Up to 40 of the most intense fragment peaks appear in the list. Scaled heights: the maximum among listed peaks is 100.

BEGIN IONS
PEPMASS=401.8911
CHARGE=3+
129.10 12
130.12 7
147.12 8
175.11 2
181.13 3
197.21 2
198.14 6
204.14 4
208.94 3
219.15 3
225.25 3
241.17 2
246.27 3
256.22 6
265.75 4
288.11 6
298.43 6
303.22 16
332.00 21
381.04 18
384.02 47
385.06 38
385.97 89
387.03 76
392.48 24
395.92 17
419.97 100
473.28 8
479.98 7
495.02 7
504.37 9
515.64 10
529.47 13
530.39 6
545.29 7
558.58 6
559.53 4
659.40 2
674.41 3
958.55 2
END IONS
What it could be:
1. SKKE[+57.0215]EELGVK	low
2. SKK[+57.0215]EEELGVK	very low
3. [+57.0215]-SKKEEELGVK	very low
Same sequence; the site is what is uncertain.
Precursor neutral mass: 1202.651 Da
Annotation (first sequence): 147.12 y1; 246.27 y2; 303.22 y3; 545.29 y5; 674.41 y6; 495.02 y8++; 265.75 b4++; 659.40 b5; 958.55 b8; 479.98 b8++; 529.47 b9++; 129.10 y1-H2O; 198.14 b2-H2O; 385.97 b6-H2O++; 395.92 p-H2O+++

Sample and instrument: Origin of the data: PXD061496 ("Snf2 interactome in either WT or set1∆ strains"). Material from Saccharomyces cerevisiae was analysed. Conditions of this sample: material: Snf2-GFP affinity purification; extract: GFP nanobody pull-down, in-gel trypsin digest. Enzyme used for proteolysis: trypsin. Instrument | Orbitrap Fusion. Fragments were measured at unit resolution, so match them within 0.5 m/z.